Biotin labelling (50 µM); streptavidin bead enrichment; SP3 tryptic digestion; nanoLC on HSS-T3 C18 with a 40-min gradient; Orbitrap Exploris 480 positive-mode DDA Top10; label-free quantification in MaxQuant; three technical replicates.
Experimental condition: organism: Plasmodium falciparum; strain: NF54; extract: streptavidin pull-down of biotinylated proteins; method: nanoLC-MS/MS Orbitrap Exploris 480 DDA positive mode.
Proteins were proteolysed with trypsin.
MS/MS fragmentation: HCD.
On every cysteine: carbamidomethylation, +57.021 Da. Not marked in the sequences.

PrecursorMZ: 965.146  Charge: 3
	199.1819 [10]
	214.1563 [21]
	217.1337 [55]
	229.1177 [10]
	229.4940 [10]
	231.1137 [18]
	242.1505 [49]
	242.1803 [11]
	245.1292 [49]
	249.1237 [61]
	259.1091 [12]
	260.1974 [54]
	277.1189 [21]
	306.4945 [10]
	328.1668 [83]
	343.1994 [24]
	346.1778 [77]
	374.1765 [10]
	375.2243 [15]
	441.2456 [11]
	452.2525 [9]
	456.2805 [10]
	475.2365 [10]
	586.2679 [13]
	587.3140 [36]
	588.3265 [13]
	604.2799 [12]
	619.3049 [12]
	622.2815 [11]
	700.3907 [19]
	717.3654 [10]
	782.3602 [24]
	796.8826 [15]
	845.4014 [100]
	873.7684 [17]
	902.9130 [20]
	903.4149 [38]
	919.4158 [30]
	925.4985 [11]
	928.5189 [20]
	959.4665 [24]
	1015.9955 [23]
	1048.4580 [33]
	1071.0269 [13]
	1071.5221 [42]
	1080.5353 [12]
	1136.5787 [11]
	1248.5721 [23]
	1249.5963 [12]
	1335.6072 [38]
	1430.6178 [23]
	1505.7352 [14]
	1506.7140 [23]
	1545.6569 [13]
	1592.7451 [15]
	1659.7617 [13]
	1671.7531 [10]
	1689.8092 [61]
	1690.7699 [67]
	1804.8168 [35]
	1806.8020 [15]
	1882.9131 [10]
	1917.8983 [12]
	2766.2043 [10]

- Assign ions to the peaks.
  260.1974 -> y2 +LK | 375.2243 -> y3 +D | 619.3049 -> y5 +ED | 782.3602 -> y6 +Y | 919.4158 -> y7 +H | 1048.4580 -> y8 +E | 1248.5721 -> y10 +SL | 1335.6072 -> y11 +S | 1505.7352 -> y13 +GL | 1592.7451 -> y14 +S | 796.8826 -> y14^2 | 1689.8092 -> y15 +P | 845.4014 -> y15^2 | 1804.8168 -> y16 +D | 902.9130 -> y16^2 | 1917.8983 -> y17 +I | 959.4665 -> y17^2 | 1015.9955 -> y18^2 +I | 1136.5787 -> y20^2 +IQ | 277.1189 -> b2 +EF | 374.1765 -> b3 +P | 622.2815 -> b5 +FT | 1671.7531 -> y15-18 | 1071.0269 -> y19-18^2 | 1071.5221 -> y19-17^2 | 259.1091 -> b2-18 | 604.2799 -> b5-18 | 717.3654 -> b6-18 | 249.1237 -> a2 | 346.1778 -> a3 | 214.1563 -> IQ-28 internal | 217.1337 -> FP-28 internal | 229.1177 -> ID internal | 242.1505 -> IQ internal | 245.1292 -> FP internal | 343.1994 -> TIQ internal | 456.2805 -> TIQI internal | 903.4149 -> y16^2 iso1

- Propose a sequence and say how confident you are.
  EFPFTIQIIDPSGLSSLEHYEDDLK, secure

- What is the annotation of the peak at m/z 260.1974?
  The signal at m/z 260.1974 is annotated y2: the last 2 residues (LK), charge 1+.